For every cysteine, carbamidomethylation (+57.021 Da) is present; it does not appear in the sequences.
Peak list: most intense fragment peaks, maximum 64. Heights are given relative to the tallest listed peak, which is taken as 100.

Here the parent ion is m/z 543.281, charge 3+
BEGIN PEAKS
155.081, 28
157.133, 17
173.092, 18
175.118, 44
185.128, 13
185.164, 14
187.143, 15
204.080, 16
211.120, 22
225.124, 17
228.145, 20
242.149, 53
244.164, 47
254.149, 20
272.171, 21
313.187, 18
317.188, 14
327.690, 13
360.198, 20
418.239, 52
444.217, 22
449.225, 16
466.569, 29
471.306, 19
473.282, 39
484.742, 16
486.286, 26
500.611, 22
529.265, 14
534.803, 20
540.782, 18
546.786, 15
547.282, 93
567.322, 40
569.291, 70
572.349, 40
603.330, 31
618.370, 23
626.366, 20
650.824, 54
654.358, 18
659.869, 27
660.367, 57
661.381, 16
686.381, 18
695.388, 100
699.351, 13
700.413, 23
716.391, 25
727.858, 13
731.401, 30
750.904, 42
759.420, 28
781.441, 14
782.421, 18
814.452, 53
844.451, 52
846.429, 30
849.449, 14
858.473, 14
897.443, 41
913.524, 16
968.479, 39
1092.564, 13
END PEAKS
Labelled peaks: 175.118 -> y1 +R | 317.188 -> y3 +AA | 418.239 -> y4 +T | 547.282 -> y5 +E | 660.367 -> y6 +L | 731.401 -> y7 +A | 846.429 -> y8 +D | 228.145 -> b2 +AR | 567.322 -> b5 +PLE | 654.358 -> b6 +S | 782.421 -> b7 +Q | 897.443 -> b8 +D | 449.225 -> b8++ | 968.479 -> b9 +A | 484.742 -> b9++ | 529.265 -> y5-H2O | 211.120 -> b2-NH3
Proposed peptides: {"ARPLESQDALETAAR": "99%"}
Chemical formula: C67H114N22O25 | Bond coverage: 10 of 14

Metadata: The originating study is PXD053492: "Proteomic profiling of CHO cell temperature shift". Organism: Cricetulus griseus. Recorded for this sample: strain: CHO-K1 (monoclonal antibody producing); material: cells; medium: SFM-II; treatment: temperature shift to 31 °C. Protein cleavage by trypsin. The instrument was Orbitrap Eclipse, and the fragmentation method was HCD.